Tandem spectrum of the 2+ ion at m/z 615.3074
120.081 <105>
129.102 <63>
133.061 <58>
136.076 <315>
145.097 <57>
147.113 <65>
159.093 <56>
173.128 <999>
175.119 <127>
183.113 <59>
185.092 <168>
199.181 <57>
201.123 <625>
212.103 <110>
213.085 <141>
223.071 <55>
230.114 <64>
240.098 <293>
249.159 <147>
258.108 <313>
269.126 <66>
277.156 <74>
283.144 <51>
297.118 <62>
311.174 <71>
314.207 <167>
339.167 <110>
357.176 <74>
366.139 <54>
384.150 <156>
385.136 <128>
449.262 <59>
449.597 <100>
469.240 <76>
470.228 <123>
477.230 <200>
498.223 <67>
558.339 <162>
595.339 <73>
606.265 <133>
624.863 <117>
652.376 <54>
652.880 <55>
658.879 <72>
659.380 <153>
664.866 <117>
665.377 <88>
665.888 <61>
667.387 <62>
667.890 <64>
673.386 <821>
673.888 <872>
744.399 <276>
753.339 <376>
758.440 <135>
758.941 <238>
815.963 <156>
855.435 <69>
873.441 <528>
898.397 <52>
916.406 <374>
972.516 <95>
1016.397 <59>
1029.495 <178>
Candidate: [Formyl]-QTVEADVNGLR
Reliability: 0.80
Other possibilities: QT[Formyl]VEADVNGLR (prob. 0.10)
Localization is not certain.
Protein match: Keratin, type I cytoskeletal 16 (KRT16, P08779); Protein positions: 214-224; Species: Homo sapiens; Observed mass: 1228.600 Da
Matched peaks for the leading candidate: 175.119 is y1 | 230.114 is a2 | 240.098 is b2-H2O | 258.108 is b2 | 339.167 is b3-H2O | 357.176 is b3 | 558.339 is y5 | 744.399 is y7 | 753.339 is b7-H2O | 855.435 is y8-H2O | 873.441 is y8 | 972.516 is y9

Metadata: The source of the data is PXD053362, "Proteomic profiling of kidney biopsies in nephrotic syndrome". The sample was prepared from Homo sapiens. Experimental condition: material: laser-microdissected kidney biopsy tissue (FFPE); clinical group: idiopathic nephrotic syndrome. Proteins were digested with trypsin. Acquired on Orbitrap Exploris 480 with HCD.